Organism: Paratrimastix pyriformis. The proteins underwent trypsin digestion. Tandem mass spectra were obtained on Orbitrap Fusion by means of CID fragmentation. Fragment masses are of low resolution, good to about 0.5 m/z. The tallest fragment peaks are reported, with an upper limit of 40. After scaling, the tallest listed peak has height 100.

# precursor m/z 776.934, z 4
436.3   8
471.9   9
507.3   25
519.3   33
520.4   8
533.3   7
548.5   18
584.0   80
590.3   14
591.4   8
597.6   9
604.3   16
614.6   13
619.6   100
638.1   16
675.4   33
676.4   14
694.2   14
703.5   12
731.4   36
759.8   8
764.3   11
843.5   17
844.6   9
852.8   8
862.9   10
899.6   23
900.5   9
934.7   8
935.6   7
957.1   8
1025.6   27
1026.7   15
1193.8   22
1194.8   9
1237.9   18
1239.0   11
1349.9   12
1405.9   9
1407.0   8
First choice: [TMT6plex]-PAYAVPAPVAAPAPAPVAAPAPAPVAAPQQF
Assignment confidence: fairly high
Close rivals: n/a
Intensity explained: 67%
Bonds covered: 10 of 30
Source protein: 40S ribosomal protein S3 (PAPYR_4798, A0ABQ8ULE9)
Location: 234-264
Organism: Paratrimastix pyriformis
Observed mass: 3103.707 Da
Marked peaks:
- y4, 519.3
- y4 isotope, 520.4
- a3, 533.3
- b9++, 548.5
- b10++, 584.0
- y5, 590.3
- a4, 604.3
- b11++, 619.6
- a5 or b13++, 703.5
- b5, 731.4
- b7, 899.6
- b7 isotope, 900.5
- y20++, 934.7
- y10, 1025.6
- y10 isotope, 1026.7
- y12, 1193.8
- y12 isotope, 1194.8
- b11, 1237.9
- b11 isotope, 1239.0
- b13, 1405.9
- b13 isotope, 1407.0